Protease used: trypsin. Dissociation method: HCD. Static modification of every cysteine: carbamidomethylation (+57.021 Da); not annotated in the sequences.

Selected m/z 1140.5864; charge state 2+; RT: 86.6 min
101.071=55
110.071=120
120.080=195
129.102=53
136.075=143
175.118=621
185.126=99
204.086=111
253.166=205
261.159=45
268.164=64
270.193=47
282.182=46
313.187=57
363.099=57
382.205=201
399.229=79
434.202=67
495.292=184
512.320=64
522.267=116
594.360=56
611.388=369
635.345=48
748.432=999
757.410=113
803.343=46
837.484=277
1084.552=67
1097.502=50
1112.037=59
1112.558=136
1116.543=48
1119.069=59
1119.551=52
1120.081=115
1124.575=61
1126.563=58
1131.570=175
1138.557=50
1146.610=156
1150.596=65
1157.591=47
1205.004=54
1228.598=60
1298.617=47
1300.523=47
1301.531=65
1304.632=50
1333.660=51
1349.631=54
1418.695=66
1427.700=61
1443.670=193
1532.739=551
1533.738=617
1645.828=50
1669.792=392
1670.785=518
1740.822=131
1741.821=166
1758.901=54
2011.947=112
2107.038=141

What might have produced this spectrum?
1) IRELVPESQAYMDLLAFER (confident, 99%)

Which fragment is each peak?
[(101.071, "imm Q"), (120.080, "imm F"), (136.075, "imm Y"), (175.118, "y1"), (253.166, "b2-NH3"), (270.193, "b2"), (382.205, "b3-NH3"), (399.229, "b3"), (434.202, "y3-NH3"), (495.292, "b4-NH3"), (512.320, "b4"), (522.267, "y4"), (594.360, "b5-NH3"), (611.388, "b5"), (635.345, "y5"), (748.432, "y6"), (837.484, "b7"), (1131.570, "p-H2O(2+)"), (1228.598, "y10"), (1443.670, "y12"), (1532.739, "b13"), (1533.738, "b13+i"), (1645.828, "b14"), (1669.792, "y14"), (1670.785, "y14+i"), (1758.901, "b15")]

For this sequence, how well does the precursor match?
m/z calculated: 1140.5883. Resulting error: -1.6 ppm.